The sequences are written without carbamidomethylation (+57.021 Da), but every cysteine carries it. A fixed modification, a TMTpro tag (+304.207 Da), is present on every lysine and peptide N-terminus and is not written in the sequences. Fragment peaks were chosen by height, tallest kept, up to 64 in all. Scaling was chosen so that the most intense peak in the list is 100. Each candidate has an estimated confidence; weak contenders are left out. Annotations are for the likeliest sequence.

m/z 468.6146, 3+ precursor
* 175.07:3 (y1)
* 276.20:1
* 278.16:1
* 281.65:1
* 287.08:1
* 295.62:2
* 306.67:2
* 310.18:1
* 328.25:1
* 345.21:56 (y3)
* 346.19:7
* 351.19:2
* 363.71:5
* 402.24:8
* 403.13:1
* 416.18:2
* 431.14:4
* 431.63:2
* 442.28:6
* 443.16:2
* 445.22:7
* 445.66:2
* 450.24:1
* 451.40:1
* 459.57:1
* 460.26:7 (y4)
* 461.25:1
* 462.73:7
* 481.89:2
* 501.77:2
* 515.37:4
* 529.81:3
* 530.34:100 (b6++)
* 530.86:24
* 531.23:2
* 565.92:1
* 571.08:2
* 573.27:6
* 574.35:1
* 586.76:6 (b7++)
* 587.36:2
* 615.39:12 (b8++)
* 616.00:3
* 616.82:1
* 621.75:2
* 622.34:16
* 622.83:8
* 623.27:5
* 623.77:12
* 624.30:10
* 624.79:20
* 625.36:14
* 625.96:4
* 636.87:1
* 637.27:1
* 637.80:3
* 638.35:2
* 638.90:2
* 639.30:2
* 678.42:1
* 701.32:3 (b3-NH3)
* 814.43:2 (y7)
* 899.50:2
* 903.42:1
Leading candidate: REQLLDIGR 0.99
Mods: only the fixed ones
Molecular formula: C54[13C]7H107N17[15N]2O18
Error: +0.2 ppm
Explained intensity: 45%
Backbone bonds with an ion: 5 of 8
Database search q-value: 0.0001
Source protein: Transcriptional regulator, TetR family (KY5_3332, A0A291Q976)
Location: 35-43

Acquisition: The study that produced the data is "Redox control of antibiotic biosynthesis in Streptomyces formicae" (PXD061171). Taxonomy: Streptomyces formicae. Experimental condition: material: whole-cell biomass; medium: SFM agar; time: 5 days growth. Proteins were subjected to digestion with trypsin. Fragment spectra were generated by CID and measured on Orbitrap Eclipse. Fragments were measured at unit resolution, so match them within 0.5 m/z.